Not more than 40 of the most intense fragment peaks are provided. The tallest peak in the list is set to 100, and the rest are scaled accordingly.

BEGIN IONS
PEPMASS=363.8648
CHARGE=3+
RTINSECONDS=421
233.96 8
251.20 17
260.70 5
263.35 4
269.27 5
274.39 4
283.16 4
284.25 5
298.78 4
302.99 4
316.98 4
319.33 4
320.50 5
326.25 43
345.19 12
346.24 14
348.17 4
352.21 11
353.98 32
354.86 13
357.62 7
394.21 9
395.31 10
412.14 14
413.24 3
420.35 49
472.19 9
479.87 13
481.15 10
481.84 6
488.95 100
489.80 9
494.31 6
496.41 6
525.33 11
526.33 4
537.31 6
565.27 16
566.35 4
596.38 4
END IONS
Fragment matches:
* 251.20 = b2
* 263.35 = y4 2+
* 283.16 = b5 2+
* 284.25 = y2
* 298.78 = y5 2+
* 326.25 = y8 3+
* 348.17 = b3-H2O
* 394.21 = y3-H2O
* 412.14 = y3
* 413.24 = y3 iso1
* 420.35 = y7 2+
* 472.19 = b8 2+
* 479.87 = y8-H2O 2+
* 488.95 = y8 2+
* 494.31 = b4
* 525.33 = y4
* 526.33 = y4 iso1
* 565.27 = b5
* 566.35 = b5 iso1
* 596.38 = y5
What it could be:
1. IHDQALQHK	near certain, 99%
PTMs: none
Mass error: -0.1 ppm
Matched intensity: 65%
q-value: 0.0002
Precursor neutral mass: 1088.573 Da

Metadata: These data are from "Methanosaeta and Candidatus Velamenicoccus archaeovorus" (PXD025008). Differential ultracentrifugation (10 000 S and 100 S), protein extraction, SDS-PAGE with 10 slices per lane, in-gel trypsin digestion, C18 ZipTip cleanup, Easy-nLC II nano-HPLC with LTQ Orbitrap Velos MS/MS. Recorded for this sample: run type: fraction series; organism: Methanosaeta and Candidatus Velamenicoccus archaeovorus (enrichment culture); material: cells; medium: methanogenic medium with limonene as carbon source; extract: 10 000 S pellet (10kS cells); fraction: gel slice 04. Digestion protease: trypsin. Fragment spectra were generated by CID and measured on LTQ Orbitrap Velos. Fragments were measured at unit resolution, so match them within 0.5 m/z.